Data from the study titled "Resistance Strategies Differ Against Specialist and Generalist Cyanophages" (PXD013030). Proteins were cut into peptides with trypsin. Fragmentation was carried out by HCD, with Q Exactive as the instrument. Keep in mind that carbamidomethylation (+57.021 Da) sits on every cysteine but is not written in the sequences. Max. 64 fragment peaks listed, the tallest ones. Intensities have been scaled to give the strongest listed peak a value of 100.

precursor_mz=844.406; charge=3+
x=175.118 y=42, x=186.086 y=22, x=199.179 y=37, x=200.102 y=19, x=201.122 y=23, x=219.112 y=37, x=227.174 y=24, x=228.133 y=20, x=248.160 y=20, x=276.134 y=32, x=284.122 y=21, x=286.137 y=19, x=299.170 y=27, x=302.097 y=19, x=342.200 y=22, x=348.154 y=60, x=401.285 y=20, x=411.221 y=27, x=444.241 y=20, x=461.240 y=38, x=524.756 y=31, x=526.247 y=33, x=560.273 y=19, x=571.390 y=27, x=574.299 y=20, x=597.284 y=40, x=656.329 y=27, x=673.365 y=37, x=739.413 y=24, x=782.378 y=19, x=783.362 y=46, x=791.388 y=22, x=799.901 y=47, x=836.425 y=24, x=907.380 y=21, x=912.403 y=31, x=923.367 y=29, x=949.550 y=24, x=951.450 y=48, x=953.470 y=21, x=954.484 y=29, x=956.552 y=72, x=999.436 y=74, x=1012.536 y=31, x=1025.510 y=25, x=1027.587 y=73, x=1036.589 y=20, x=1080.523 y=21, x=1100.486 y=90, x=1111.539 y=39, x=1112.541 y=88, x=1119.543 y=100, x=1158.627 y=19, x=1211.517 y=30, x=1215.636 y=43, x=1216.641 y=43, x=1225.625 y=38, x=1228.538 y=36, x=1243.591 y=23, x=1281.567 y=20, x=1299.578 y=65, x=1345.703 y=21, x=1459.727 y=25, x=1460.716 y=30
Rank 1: FQGQLVYDPAIAQTSEWADYTK
Confidence in the match: 0.99
PTMs: none
Theoretical neutral mass: 2530.2016 Da
Explained intensity: 39%
Backbone bonds with an ion: 16 of 21
Specificity: one end was not made by the enzyme
Matched peaks:
x=175.118 y=42 unassigned, x=186.086 y=22 unassigned, x=199.179 y=37 unassigned, x=200.102 y=19 unassigned, x=201.122 y=23 unassigned, x=219.112 y=37 unassigned, x=227.174 y=24 unassigned, x=228.133 y=20 unassigned, x=248.160 y=20 y2, x=276.134 y=32 b2, x=284.122 y=21 internal-DPA, x=286.137 y=19 unassigned, x=299.170 y=27 internal-GQL, x=302.097 y=19 unassigned, x=342.200 y=22 unassigned, x=348.154 y=60 unassigned, x=401.285 y=20 unassigned, x=411.221 y=27 y3, x=444.241 y=20 unassigned, x=461.240 y=38 unassigned, x=524.756 y=31 unassigned, x=526.247 y=33 y4, x=560.273 y=19 unassigned, x=571.390 y=27 unassigned, x=574.299 y=20 b5, x=597.284 y=40 y5, x=656.329 y=27 b6-NH3, x=673.365 y=37 b6, x=739.413 y=24 unassigned, x=782.378 y=19 unassigned, x=783.362 y=46 y6, x=791.388 y=22 unassigned, x=799.901 y=47 unassigned, x=836.425 y=24 b7, x=907.380 y=21 unassigned, x=912.403 y=31 y7, x=923.367 y=29 unassigned, x=949.550 y=24 unassigned, x=951.450 y=48 b8, x=953.470 y=21 unassigned, x=954.484 y=29 unassigned, x=956.552 y=72 unassigned, x=999.436 y=74 y8, x=1012.536 y=31 unassigned, x=1025.510 y=25 unassigned, x=1027.587 y=73 unassigned, x=1036.589 y=20 unassigned, x=1080.523 y=21 unassigned, x=1100.486 y=90 y9, x=1111.539 y=39 unassigned, x=1112.541 y=88 unassigned, x=1119.543 y=100 b10, x=1158.627 y=19 unassigned, x=1211.517 y=30 y10-NH3, x=1215.636 y=43 unassigned, x=1216.641 y=43 unassigned, x=1225.625 y=38 unassigned, x=1228.538 y=36 y10, x=1243.591 y=23 unassigned, x=1281.567 y=20 y11-H2O, x=1299.578 y=65 y11, x=1345.703 y=21 unassigned, x=1459.727 y=25 unassigned, x=1460.716 y=30 unassigned